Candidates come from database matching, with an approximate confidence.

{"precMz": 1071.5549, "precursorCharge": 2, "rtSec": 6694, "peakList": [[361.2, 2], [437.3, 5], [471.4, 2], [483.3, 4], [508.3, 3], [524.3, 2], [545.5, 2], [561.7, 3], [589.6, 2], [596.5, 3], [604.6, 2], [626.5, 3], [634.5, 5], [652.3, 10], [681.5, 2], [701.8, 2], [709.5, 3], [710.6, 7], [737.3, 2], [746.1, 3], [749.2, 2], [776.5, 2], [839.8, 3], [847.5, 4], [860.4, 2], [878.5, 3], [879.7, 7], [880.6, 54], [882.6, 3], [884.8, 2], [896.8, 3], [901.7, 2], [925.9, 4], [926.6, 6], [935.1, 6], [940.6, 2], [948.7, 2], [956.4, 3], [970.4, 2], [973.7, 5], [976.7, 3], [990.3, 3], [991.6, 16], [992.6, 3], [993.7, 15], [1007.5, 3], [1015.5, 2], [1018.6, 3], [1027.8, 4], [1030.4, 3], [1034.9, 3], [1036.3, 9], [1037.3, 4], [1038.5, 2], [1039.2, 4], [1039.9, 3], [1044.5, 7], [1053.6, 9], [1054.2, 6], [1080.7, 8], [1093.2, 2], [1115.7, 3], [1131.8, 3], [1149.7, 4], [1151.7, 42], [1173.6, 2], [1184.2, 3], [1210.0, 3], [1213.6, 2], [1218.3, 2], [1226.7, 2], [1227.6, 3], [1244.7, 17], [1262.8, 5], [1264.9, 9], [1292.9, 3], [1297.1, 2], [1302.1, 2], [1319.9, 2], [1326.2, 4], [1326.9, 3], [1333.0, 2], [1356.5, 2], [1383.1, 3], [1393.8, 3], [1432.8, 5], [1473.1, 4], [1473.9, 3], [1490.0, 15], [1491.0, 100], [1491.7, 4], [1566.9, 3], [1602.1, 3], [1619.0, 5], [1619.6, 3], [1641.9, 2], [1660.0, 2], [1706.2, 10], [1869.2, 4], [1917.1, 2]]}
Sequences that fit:
#1 C(+57.02)IYSQPEIASIGLNIEQAK(+8.01) | 0.99
Mods: carbamidomethylation on C1 and a heavy SILAC label on K19
Elemental formula: C87[13C]6H152N22[15N]2O31S
Share of listed intensity explained: 61%
Bond coverage: 15 of 18
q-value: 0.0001
Protein match: Dihydrolipoyl dehydrogenase (lpdA, A0A0H3K8R2)
Location: 355-373
Precursor neutral mass: 2141.095 Da
Order not shown by the fragments: C1-I2, E16-Q17, A18-K19
Annotated peaks: 483.3 = y4 | 596.5 = y5 | 710.6 = y6 | 880.6 = y8 | 993.7 = y9 | 1080.7 = y10 | 1151.7 = y11 | 1264.9 = y12 | 1393.8 = y13 | 1491.0 = y14 | 746.1 = y14^2 | 1619.0 = y15 | 1706.2 = y16 | 1869.2 = y17 | 437.3 = b3 | 524.3 = b4 | 652.3 = b5 | 878.5 = b7 | 991.6 = b8 | 1149.7 = b10 | 1262.8 = b11 | 1319.9 = b12 | 1432.8 = b13 | 1660.0 = b15 | 1917.1 = b17 | 976.7 = y9-17 | 1602.1 = y15-17 | 634.5 = b5-18 | 973.7 = b8-18 | 1244.7 = b11-18 | 1641.9 = b15-18 | 992.6 = b8 13C

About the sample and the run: Sample species: Staphylococcus aureus subsp. aureus str. Newman. The proteins were cleaved with trypsin. Peptide fragmentation: CID. Fragment masses are of low resolution, good to about 0.5 m/z.